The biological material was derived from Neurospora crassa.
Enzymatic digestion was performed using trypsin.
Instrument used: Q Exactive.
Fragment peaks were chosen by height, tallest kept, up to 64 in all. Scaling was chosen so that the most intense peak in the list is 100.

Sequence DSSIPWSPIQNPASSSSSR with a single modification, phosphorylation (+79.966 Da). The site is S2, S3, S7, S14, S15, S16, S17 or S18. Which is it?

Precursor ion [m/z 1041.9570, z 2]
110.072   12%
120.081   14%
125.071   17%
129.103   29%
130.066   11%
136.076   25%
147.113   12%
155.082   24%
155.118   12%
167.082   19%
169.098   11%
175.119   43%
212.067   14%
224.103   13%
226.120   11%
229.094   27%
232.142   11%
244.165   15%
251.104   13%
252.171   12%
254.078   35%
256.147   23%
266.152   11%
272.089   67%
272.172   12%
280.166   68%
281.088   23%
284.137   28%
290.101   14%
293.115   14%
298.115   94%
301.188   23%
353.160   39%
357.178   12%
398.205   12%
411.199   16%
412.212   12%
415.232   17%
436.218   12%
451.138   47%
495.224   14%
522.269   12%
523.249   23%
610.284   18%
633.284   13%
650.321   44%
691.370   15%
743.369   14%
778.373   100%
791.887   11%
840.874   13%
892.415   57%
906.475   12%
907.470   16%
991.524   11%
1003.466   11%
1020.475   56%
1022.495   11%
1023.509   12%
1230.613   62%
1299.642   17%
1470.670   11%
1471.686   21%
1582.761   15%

S7 accounts for b3 at 290.101 and y15++ at 840.874, which S3 cannot do. A fit to b3 at 290.101 and y15++ at 840.874 is obtained with S7 and not with S2. The ion evidence from y8 at 778.373, y9 at 892.415 and y12 at 1230.613 matches a modified S7 and not a modification on S14. The location is S7: DSSIPWS(+79.97)PIQNPASSSSSR.

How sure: 0.99
Assignments:
| m/z | ion |
|---|---|
| 175.12 | y1 |
| 272.09 | b3-H2O |
| 290.10 | b3 |
| 411.20 | QNPA internal |
| 436.22 | y4 |
| 451.14 | PWS(+79.97) internal |
| 523.25 | y5 |
| 610.28 | y6 |
| 650.32 | y13-H3PO4++ |
| 743.37 | y14-H3PO4++ |
| 778.37 | y8 |
| 791.89 | y15-H3PO4++ |
| 840.87 | y15++ |
| 892.42 | y9 |
| 1020.48 | y10 |
| 1230.61 | y12 |
| 1299.64 | y13-H3PO4 |
| 1582.76 | y15-H3PO4 |